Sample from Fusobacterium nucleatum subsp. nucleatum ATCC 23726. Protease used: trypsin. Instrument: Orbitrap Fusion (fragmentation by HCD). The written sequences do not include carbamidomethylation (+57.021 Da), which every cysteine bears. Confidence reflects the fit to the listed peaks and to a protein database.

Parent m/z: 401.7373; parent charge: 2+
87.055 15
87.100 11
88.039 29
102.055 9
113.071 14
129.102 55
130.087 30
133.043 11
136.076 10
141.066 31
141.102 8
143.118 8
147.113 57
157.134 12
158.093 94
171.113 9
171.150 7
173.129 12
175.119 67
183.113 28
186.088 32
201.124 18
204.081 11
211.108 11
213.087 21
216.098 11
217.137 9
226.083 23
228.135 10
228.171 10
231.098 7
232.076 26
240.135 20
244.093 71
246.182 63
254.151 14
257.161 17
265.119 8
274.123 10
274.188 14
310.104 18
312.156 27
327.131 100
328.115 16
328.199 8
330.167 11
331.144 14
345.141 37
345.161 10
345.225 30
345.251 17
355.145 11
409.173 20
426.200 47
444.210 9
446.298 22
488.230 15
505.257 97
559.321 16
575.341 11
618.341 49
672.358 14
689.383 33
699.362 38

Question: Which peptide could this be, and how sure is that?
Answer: INETVVK (99%)

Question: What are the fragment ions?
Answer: imm. N at 87.055 | imm. E at 102.055 | y1-H2O at 129.102 | y1-NH3 at 130.087 | y1 at 147.113 | b2-NH3 at 211.108 | b2 at 228.135 | y2-H2O at 228.171 | y2 at 246.182 | y3 at 345.251 | y4 at 446.298 | y5 at 575.341 | y6-NH3 at 672.358 | y6 at 689.383

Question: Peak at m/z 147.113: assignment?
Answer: The m/z 147.113 peak is y1, meaning the last residue (K), charge 1+.

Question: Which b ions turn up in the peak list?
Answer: b2.

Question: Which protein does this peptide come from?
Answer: RNA methyltransferase, TrmH family, group 3 (trmH, D5REJ5), residues 127 to 133.

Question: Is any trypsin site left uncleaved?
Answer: No site was missed.